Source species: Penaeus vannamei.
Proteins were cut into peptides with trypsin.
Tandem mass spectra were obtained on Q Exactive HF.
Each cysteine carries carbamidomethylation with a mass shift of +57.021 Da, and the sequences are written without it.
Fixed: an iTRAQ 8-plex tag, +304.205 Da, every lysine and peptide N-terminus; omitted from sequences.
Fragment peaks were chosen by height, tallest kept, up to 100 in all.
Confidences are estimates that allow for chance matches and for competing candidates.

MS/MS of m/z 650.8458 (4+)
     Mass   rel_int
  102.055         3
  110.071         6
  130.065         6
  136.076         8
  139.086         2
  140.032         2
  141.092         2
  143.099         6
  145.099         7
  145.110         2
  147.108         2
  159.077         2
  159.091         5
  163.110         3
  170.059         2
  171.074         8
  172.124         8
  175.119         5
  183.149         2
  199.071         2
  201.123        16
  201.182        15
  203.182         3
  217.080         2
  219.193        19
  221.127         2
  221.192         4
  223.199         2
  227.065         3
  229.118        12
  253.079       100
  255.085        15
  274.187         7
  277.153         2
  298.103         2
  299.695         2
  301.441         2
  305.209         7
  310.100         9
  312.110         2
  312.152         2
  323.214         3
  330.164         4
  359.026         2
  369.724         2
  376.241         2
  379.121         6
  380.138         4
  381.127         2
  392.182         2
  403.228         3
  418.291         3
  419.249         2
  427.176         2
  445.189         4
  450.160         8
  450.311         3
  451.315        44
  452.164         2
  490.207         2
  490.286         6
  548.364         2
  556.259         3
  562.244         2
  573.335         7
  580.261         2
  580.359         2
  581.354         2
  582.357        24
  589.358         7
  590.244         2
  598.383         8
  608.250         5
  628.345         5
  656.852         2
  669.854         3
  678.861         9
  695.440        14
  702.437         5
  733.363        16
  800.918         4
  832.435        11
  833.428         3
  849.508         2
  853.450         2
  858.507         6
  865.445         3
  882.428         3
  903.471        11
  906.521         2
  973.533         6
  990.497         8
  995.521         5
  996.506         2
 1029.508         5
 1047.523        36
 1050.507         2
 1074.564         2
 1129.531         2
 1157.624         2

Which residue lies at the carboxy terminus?
Residue: lysine (K).

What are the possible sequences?
NAVIFGPHDTPFEDGTFK (prob. 0.99)

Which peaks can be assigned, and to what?
ion	m/z
immonium E	102.055
immonium H	110.071
y2++	299.695
tag ion	305.209
y4-H2O++	369.724
b1	419.249
y1	451.315
b2	490.286
y2-NH3	581.354
b3	589.358
y2	598.383
b9++	628.345
b10-H2O++	669.854
b10++	678.861
b4	702.437
b12++	800.918
b5	849.508
b13++	865.445
b6	906.521
y16-NH3++	1047.523